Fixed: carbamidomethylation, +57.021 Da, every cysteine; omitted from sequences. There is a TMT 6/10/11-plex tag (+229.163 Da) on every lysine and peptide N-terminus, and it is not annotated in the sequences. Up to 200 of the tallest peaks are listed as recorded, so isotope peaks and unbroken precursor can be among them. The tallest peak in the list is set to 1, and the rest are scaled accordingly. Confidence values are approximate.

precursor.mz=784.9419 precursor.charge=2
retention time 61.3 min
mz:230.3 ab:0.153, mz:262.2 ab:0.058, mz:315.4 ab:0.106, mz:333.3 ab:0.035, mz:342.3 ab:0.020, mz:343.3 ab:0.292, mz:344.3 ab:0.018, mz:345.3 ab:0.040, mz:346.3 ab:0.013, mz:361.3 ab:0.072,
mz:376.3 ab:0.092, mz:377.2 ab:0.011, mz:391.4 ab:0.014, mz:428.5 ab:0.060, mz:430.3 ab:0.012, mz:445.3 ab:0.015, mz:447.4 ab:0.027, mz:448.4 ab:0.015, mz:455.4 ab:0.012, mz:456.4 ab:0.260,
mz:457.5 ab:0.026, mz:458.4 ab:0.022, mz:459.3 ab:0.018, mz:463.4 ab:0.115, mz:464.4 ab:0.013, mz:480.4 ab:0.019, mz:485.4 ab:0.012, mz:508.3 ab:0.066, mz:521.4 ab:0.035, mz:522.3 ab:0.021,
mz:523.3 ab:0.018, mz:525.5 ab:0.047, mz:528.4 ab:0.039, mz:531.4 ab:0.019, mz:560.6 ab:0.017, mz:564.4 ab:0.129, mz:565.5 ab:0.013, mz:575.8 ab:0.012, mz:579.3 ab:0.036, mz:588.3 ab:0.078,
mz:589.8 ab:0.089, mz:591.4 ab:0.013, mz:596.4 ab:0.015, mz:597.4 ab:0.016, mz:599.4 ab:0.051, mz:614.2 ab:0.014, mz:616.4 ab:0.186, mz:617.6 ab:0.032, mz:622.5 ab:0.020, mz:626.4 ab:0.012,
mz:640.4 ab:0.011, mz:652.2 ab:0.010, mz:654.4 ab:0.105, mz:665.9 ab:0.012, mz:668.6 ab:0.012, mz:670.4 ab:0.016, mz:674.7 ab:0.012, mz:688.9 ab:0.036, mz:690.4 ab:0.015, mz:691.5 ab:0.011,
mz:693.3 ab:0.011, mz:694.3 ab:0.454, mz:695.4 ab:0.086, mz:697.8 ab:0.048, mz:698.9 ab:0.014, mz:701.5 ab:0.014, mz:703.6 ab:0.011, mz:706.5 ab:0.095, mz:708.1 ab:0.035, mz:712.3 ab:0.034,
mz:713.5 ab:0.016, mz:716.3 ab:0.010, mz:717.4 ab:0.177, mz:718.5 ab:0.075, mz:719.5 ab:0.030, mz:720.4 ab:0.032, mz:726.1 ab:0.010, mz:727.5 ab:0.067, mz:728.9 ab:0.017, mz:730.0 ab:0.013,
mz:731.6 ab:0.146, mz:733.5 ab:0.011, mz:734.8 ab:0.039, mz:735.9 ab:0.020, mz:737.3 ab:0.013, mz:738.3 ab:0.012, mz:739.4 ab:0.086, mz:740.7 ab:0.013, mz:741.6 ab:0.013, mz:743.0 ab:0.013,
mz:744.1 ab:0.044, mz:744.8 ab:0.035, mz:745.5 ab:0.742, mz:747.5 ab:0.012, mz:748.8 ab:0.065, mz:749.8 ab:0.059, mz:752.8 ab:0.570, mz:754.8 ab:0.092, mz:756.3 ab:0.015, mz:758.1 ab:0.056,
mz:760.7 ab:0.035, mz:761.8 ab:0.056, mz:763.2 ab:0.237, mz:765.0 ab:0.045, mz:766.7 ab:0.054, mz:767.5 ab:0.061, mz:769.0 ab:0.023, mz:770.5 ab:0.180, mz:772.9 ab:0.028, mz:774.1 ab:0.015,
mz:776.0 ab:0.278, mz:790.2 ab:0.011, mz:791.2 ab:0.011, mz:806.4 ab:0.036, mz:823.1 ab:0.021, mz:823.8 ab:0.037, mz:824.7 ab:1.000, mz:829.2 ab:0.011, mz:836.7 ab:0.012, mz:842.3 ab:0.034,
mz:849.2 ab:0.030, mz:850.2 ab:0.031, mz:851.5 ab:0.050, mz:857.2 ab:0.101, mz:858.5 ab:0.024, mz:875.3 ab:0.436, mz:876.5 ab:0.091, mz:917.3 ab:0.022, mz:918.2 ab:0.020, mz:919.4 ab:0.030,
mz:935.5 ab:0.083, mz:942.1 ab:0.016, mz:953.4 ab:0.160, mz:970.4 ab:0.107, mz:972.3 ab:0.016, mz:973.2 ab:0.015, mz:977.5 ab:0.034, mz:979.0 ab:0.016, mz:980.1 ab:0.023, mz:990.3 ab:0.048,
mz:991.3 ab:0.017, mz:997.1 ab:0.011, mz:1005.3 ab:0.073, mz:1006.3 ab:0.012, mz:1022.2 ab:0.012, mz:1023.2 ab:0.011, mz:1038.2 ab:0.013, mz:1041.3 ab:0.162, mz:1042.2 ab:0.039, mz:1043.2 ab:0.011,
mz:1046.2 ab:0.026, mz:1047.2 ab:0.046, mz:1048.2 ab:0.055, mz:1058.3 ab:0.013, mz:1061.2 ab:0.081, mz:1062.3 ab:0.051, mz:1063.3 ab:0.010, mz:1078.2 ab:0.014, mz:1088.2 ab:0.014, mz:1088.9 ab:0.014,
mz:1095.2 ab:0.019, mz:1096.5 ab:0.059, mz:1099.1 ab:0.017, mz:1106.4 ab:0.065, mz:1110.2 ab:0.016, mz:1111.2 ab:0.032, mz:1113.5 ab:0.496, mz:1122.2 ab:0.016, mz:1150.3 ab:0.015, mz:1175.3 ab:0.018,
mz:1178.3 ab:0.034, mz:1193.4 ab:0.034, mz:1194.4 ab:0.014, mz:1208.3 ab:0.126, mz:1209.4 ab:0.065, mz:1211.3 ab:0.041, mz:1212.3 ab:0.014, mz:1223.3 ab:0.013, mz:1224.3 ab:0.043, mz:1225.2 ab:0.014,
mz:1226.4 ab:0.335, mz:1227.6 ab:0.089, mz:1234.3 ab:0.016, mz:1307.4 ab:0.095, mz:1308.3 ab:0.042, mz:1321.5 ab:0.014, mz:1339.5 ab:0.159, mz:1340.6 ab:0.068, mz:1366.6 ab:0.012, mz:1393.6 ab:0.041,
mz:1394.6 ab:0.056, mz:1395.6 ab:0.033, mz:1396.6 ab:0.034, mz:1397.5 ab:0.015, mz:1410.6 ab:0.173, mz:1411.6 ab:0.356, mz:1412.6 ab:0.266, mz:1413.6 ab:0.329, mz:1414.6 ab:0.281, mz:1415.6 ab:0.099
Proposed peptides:
1. LICEPYTSK (confidence 99%)
Modified residues: only the fixed ones
Molecular formula: C65[13C]8H119N13[15N]2O20S
Theoretical neutral mass: 1567.8686 Da
Bond coverage: 7 of 8
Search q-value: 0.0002
Species: Homo sapiens
Neutral mass: 1567.869 Da
Residues whose order the peaks leave open: P5-Y6
What each peak is:
376.3: y1
463.4: y2
564.4: y3
824.7: y5
953.4: y6
1113.5: y7
1226.4: y8
343.3: b1
456.4: b2
616.4: b3
745.5: b4
806.4: y5-18
935.5: y6-18
315.4: a1
428.5: a2
776.0: prec-18(2+)
377.2: y1 isotope
457.5: b2 isotope
464.4: y2 isotope
565.5: y3 isotope
617.6: b3 isotope

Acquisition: Species sampled: Homo sapiens. The sample: run type: fraction series; material: hiPSC-derived pancreatic endocrine cells and adult pancreatic islets (mixed in TMT pool); extract: basic pH reversed-phase peptide fraction. The peptides result from digestion with trypsin. Spectra from Orbitrap Fusion, fragmentation method CID. The fragment scans are low resolution (about ±0.5 m/z).